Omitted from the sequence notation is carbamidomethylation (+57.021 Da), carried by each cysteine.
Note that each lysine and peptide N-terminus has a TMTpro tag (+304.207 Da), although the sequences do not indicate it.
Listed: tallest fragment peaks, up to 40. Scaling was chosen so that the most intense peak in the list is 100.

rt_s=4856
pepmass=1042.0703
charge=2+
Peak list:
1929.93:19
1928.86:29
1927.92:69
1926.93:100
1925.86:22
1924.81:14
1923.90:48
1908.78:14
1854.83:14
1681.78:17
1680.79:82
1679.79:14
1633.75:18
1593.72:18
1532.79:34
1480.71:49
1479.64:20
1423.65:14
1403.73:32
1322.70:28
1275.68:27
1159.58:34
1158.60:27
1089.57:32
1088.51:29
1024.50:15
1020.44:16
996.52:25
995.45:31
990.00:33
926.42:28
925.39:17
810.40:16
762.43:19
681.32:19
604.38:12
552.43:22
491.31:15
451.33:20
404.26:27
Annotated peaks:
404.26 → b1
451.33 → y1
491.31 → b2
552.43 → y2
604.38 → b3
681.32 → y3
762.43 → b5
925.39 → b6
995.45 → y5
996.52 → y5 iso1
1088.51 → b7
1158.60 → y6
1479.64 → y9
1679.79 → y11
Match: VSLGTYYWQETK 99%
Chemical formula: C85[13C]14H149N17[15N]4O27; Theoretical neutral mass: 2082.1283 Da; Share of listed intensity explained: 26%; Backbone bonds with an ion: 9 of 11; Source protein: SD-repeat containing protein B domain-containing protein (KY5_0206c, A0A291Q152); Position in protein: 794-805; Observed mass: 2082.126 Da; Order not fixed by the main ion series: G4-T5, W8-Q9

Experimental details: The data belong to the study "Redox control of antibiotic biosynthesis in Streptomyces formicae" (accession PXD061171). Origin (species): Streptomyces formicae. Sample details: material: whole-cell biomass; medium: SFM agar; time: 5 days growth. The protease here was trypsin. Peptides were fragmented with CID and the spectra were recorded on Orbitrap Eclipse. The fragment scans are low resolution (about ±0.5 m/z).